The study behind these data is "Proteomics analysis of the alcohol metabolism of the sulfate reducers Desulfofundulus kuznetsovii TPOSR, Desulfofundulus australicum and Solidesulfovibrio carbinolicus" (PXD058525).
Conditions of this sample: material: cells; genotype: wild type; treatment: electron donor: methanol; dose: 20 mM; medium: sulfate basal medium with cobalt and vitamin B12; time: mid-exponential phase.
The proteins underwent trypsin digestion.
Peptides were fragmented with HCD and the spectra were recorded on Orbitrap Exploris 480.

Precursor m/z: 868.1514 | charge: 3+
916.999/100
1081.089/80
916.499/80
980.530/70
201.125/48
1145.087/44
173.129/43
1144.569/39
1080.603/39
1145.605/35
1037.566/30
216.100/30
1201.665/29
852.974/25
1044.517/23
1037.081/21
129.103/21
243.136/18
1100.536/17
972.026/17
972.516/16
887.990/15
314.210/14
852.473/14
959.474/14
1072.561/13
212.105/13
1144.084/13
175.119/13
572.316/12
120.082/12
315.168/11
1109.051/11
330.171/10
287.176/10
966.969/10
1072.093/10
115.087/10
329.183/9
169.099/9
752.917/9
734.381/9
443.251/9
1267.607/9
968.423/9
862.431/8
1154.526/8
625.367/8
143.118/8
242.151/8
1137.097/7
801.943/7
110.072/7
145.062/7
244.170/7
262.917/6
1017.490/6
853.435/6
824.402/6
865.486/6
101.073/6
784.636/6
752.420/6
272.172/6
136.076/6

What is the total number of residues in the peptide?
24 residues long.

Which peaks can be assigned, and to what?
imm Q at 101.073; imm F at 120.082; imm Y at 136.076; internal PA at 169.099; a2 at 173.129; y1 at 175.119; b2 at 201.125; internal LQ at 242.151; internal LE at 243.136; b3 at 314.210; internal TVN at 315.168; internal SLQ at 329.183; internal LES at 330.171; b4 at 443.251; y10^2+ at 572.316; b6-H2O at 625.367; y13^2+ at 752.420; y13^2+ iso1 at 752.917; y14^2+ at 801.943; y15^2+ at 852.473; y15^2+ iso1 at 852.974; y16^2+ at 887.990; y17^2+ at 916.499; y17^2+ iso1 at 916.999; y18-NH3^2+ at 972.026; y18^2+ at 980.530; y19^2+ at 1037.081; y20-NH3^2+ at 1072.093; y20^2+ at 1080.603; y21^2+ at 1145.087; y22^2+ at 1201.665

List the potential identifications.
TVLESLQGATVNFVPRPPASYSLR
Confidence: high
Competing matches: none close